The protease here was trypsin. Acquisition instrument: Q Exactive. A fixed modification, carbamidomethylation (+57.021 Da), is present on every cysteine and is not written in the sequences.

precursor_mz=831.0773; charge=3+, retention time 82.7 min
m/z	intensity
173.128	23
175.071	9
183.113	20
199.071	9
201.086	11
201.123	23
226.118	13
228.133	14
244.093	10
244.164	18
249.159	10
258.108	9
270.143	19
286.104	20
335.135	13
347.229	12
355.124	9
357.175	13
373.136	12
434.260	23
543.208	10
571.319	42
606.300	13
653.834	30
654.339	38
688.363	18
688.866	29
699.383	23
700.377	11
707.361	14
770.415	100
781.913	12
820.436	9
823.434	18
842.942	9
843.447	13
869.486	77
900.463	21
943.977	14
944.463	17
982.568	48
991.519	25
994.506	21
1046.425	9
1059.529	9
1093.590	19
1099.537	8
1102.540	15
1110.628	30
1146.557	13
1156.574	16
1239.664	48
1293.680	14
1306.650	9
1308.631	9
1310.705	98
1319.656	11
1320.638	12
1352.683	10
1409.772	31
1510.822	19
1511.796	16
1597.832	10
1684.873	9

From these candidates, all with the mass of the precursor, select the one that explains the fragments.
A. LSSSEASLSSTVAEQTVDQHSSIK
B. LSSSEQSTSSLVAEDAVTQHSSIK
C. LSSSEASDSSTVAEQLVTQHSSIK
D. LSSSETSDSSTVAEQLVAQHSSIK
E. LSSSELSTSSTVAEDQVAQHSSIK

Which one? D, LSSSETSDSSTVAEQLVAQHSSIK.

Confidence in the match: near certain, 99%
Ion assignments: y3 = 347.229; y4 = 434.260; y5 = 571.319; y6 = 699.383; y7 = 770.415; y8 = 869.486; y9 = 982.568; y10 = 1110.628; y11 = 1239.664; y12 = 1310.705; y13 = 1409.772; y14 = 1510.822; y16 = 1684.873; y16++ = 842.942; y17++ = 900.463; y18++ = 943.977; y19++ = 994.506; y21++ = 1102.540; b2 = 201.123; y10-NH3 = 1093.590; y12-NH3 = 1293.680; b2-H2O = 183.113; b3-H2O = 270.143; b4-H2O = 357.175; a2 = 173.128; int(SS) = 175.071; int(AE) = 201.086; int(EQ) = 258.108; y16++ isotope = 843.447